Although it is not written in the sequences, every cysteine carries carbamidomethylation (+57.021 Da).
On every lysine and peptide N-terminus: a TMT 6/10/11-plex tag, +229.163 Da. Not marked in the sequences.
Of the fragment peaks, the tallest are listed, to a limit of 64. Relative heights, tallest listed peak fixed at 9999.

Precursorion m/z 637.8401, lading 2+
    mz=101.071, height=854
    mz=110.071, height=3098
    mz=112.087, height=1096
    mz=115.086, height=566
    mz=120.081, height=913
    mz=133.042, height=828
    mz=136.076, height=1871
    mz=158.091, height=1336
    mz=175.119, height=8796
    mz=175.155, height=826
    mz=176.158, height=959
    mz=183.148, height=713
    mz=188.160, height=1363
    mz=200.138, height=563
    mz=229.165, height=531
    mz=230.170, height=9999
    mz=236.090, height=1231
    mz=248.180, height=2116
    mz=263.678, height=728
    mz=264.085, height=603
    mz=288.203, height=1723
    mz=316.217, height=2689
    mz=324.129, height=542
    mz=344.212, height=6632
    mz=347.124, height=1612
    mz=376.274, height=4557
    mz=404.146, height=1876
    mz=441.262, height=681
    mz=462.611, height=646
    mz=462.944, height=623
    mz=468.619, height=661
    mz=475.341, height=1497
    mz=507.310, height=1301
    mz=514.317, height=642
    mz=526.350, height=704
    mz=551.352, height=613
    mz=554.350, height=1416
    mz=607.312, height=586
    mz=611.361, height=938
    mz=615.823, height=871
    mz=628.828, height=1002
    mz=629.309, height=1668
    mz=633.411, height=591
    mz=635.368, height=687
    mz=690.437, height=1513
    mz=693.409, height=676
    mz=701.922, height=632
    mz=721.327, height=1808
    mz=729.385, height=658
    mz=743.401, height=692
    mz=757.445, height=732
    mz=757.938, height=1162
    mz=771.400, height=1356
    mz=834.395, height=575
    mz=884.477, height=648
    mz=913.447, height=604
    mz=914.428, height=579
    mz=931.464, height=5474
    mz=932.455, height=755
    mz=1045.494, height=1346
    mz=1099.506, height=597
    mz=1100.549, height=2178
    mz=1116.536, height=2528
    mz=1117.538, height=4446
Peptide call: NPIGCLTDR (confidence 0.99)
Chemical formula: C50[13C]4H92N15[15N]O17S | Monoisotopic mass: 1273.6652 Da | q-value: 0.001 | Precursor neutral mass: 1273.666 Da | Residues whose order the peaks leave open: T7-D8
Peaks accounted for: imm(R-NH3) 112.09 | imm(C(cam)) 133.04 | y1-NH3 158.09 | y1 175.12 | whole tag 230.17 | a1 316.22 | b1 344.21 | b2 441.26 | a3 526.35 | b3 554.35 | b4 611.36 | prec-H2O^2 628.83 | y6 721.33 | a5 743.40 | b5 771.40 | b6 884.48 | y8-H2O 913.45 | y8-NH3 914.43 | y8 931.46 | b8 1100.55

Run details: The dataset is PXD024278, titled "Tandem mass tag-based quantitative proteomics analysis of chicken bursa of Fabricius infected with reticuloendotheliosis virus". The sample derives from Gallus gallus. Enzyme used for proteolysis: trypsin. The spectra come from Q Exactive Plus, and fragmentation was by HCD.